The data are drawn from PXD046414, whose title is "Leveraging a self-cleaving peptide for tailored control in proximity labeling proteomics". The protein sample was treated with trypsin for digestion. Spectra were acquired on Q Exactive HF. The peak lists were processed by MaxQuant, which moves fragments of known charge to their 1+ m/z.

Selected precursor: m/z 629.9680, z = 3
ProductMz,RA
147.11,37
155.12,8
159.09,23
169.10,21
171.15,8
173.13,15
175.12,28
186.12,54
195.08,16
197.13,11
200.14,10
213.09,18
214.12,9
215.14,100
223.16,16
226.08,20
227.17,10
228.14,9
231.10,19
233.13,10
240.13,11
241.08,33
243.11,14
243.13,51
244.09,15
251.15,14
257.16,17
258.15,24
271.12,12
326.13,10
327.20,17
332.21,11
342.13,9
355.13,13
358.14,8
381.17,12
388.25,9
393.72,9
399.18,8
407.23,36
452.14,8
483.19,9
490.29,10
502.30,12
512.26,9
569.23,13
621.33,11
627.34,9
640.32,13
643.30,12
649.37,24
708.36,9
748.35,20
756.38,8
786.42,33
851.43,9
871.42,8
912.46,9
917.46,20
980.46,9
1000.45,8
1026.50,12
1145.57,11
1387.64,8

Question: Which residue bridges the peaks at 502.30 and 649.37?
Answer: The gap comes to 147.07. The residue that fits is phenylalanine (F), residue mass 147.07.

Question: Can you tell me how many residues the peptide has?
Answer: Residues: 15.

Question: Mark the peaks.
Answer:
  147.11 y1 +K
  388.25 y3 +LQ
  502.30 y4 +N
  649.37 y5 +F
  786.42 y6 +H
  393.72 y6²⁺
  917.46 y7 +M
  1145.57 y9 +DL
  243.13 b2 +IE
  257.16 y2-H2O
  258.15 y2-NH3
  215.14 a2
  358.14 int NQD
  399.18 int HFN
  512.26 int HFNL

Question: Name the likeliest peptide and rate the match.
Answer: IEEENQDLMHFNLQK, firm

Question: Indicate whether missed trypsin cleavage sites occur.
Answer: No missed cleavages.

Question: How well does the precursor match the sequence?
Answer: The m/z calculates to 629.9684, so the error is -0.6 ppm.